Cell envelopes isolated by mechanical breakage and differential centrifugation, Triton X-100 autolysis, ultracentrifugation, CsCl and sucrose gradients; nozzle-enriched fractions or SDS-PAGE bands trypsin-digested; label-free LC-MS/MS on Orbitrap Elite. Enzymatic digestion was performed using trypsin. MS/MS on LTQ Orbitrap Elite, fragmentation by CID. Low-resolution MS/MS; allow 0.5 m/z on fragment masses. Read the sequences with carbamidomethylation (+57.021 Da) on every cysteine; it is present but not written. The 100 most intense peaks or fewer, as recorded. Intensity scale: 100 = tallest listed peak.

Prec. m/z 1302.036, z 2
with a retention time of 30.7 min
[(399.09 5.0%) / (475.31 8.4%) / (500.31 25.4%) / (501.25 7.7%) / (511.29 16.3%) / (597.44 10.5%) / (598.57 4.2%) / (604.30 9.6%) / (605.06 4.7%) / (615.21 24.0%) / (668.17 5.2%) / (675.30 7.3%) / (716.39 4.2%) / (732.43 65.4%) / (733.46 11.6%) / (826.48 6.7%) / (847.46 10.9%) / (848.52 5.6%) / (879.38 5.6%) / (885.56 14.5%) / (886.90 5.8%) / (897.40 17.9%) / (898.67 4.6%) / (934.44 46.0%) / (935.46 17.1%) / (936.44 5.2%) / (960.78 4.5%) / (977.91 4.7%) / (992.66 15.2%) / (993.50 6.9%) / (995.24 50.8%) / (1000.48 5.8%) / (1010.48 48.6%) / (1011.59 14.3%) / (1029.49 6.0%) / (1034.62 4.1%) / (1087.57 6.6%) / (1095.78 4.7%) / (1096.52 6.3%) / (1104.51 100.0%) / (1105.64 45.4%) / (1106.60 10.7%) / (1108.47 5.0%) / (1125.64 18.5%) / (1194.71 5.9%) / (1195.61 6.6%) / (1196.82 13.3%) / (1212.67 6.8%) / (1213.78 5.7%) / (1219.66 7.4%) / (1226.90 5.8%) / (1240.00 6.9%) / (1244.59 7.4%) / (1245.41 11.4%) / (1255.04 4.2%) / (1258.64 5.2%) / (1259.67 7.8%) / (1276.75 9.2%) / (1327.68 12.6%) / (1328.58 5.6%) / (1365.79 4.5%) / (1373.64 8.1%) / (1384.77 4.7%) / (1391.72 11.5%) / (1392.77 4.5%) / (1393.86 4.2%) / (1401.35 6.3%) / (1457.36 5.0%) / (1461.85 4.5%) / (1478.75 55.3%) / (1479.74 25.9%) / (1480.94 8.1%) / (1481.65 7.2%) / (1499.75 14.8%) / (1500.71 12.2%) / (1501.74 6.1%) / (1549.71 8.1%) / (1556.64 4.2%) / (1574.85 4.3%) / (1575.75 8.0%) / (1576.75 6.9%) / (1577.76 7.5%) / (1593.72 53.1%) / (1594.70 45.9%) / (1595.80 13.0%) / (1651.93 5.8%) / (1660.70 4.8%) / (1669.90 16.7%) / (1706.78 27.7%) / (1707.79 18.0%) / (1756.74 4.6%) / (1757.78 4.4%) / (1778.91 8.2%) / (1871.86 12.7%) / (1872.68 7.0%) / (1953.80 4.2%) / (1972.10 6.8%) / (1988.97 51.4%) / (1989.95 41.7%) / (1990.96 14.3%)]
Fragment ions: {"399.09": "b4", "475.31": "y4", "500.31": "b5", "501.25": "b5 13C", "597.44": "b6-H2O", "598.57": "b6-H2O 13C", "604.30": "y5", "615.21": "b6", "675.30": "y6", "732.43": "y7", "733.46": "y7 13C", "826.48": "b8", "847.46": "y8", "848.52": "y8 13C", "879.38": "b9-H2O", "897.40": "b9", "934.44": "y9", "935.46": "y9 13C", "992.66": "b10-H2O", "995.24": "y20++", "1010.48": "b10", "1011.59": "b10 13C", "1029.49": "y10-H2O", "1087.57": "y11-NH3", "1104.51": "y11", "1105.64": "y11 13C", "1108.47": "b11-NH3", "1125.64": "b11", "1194.71": "b12-H2O", "1195.61": "b12-NH3", "1212.67": "b12", "1213.78": "b12 13C", "1219.66": "y12", "1244.59": "y25++", "1258.64": "y13-H2O", "1259.67": "y13-NH3", "1276.75": "y13", "1327.68": "b13", "1328.58": "b13 13C", "1373.64": "y14-H2O", "1384.77": "b14", "1391.72": "y14", "1392.77": "y14 13C", "1478.75": "y15", "1479.74": "y15 13C", "1481.65": "b15-H2O", "1499.75": "b15", "1500.71": "b15 13C", "1556.64": "b16", "1575.75": "y16-H2O", "1593.72": "y16", "1594.70": "y16 13C", "1651.93": "b17-H2O", "1669.90": "b17", "1706.78": "y17", "1707.79": "y17 13C", "1756.74": "b18", "1757.78": "b18 13C", "1871.86": "b19", "1872.68": "b19 13C", "1988.97": "y20", "1989.95": "y20 13C"}
Match: DPGETDPNAIDSDGDGLSDGAEDANR
Confidence: 0.99
Other contenders: -
Modified residues: none
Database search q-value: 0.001
Source protein: Lipoprotein (MXAN_0962, Q1DDQ0)
Measured neutral mass: 2602.057 Da
Order not fixed by the main ion series: P2-E4, P7-N8, D23-R26